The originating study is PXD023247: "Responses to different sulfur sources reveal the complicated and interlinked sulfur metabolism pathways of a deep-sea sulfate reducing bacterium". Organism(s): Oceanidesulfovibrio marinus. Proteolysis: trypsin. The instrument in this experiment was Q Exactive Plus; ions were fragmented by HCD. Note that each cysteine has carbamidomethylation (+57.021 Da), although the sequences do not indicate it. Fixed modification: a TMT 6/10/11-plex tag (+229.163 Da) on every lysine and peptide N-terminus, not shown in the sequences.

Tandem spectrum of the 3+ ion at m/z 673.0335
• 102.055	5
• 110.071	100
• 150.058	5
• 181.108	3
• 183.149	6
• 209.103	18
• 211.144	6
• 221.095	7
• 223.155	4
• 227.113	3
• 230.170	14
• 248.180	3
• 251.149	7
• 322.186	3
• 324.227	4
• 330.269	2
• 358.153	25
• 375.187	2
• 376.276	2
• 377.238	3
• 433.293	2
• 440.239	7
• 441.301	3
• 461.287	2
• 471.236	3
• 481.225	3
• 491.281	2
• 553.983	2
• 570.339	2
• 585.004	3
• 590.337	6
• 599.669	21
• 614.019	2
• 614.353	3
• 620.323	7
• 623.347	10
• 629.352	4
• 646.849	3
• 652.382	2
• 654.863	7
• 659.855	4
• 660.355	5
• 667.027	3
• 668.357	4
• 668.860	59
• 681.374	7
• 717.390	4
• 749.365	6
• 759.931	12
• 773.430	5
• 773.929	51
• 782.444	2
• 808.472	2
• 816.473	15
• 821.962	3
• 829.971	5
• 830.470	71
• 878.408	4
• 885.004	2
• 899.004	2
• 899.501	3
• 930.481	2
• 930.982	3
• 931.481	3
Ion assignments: {"150.058": "y1", "221.095": "y2", "358.153": "y3", "471.236": "y4", "681.374": "y6", "570.339": "y8^2", "377.238": "b1", "491.281": "b2", "620.323": "b3", "749.365": "b4", "878.408": "b5", "668.860": "b7^2", "717.390": "b8^2", "773.929": "b9^2", "830.470": "b10^2", "899.004": "b11^2", "659.855": "b7-18^2", "821.962": "b10-17^2", "667.027": "precursor-18^3", "181.108": "internal HA-28", "183.149": "internal PL-28", "209.103": "internal HA", "211.144": "internal PL", "223.155": "internal LH-28", "251.149": "internal LH", "322.186": "internal LHA", "324.227": "internal PLL", "461.287": "internal PLLH", "102.055": "E immonium", "110.071": "H immonium", "230.170": "cleaved tag", "660.355": "b7-18^2 13C", "899.501": "b11^2 13C"}
Ranking: {"FNEEETKPLLHAM": "high, 99%"}
Modifications: only the fixed ones
Chemical formula: C85[13C]8H147N19[15N]2O26S
Mass error: +1.5 ppm
Bond coverage: 11 of 12
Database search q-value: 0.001
Stretches of unproven order: T6-K7